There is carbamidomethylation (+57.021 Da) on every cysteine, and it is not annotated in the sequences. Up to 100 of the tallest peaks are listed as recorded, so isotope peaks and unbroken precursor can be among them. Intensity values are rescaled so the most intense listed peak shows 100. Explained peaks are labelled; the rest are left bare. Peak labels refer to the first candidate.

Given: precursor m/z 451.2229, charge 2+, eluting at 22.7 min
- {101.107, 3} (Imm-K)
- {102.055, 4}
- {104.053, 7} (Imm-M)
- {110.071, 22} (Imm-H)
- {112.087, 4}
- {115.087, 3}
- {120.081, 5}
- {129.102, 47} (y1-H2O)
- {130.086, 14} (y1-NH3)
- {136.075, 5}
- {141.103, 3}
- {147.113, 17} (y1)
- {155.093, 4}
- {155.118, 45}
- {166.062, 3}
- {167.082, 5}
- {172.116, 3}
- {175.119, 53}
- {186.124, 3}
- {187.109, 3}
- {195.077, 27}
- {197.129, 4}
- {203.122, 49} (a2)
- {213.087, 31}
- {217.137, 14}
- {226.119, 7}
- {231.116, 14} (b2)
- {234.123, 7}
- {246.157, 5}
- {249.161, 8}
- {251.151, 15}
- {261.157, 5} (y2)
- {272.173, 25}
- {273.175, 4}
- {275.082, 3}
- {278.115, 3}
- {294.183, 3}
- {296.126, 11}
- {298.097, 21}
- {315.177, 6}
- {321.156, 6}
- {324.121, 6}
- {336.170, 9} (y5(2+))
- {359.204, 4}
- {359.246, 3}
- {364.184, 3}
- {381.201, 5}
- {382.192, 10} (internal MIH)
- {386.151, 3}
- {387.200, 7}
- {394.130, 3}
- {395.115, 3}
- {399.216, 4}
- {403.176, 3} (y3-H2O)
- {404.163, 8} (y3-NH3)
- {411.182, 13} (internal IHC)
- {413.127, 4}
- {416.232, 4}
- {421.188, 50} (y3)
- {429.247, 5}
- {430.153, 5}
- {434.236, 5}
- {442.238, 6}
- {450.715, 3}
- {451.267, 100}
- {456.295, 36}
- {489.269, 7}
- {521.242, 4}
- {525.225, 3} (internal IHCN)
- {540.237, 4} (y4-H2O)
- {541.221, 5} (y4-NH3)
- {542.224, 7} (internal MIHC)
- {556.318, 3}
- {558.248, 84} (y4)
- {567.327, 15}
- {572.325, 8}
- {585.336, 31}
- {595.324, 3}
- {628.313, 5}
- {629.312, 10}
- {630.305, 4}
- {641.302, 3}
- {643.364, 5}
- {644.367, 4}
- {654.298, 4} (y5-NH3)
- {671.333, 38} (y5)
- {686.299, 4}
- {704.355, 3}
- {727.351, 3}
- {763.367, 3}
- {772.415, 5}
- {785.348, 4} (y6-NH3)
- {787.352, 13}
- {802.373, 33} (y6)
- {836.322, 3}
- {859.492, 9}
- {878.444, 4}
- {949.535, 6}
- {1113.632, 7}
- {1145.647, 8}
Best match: VMIHCNK 0.99
Modifications: only the fixed ones
Chemical formula: C37H64N12O10S2
Theoretical neutral mass: 900.4310 Da
Matched intensity: 38%
Cleavages seen: 6 of 6
Source protein: Sorbitol dehydrogenase (g.20184, A0A1B6FHW6)
Residues: 238-244
Measured neutral mass: 900.431 Da
Order not fixed by the main ion series: none

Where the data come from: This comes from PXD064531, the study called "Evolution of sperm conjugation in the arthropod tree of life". Sample details: organism: Cuerna striata; material: spermatostyles (pooled from several males); extract: SDS-PAGE gel slice, in-gel tryptic digest; fraction: gel slice 3. The peptides result from digestion with trypsin. Acquisition was done on Orbitrap Fusion Lumos.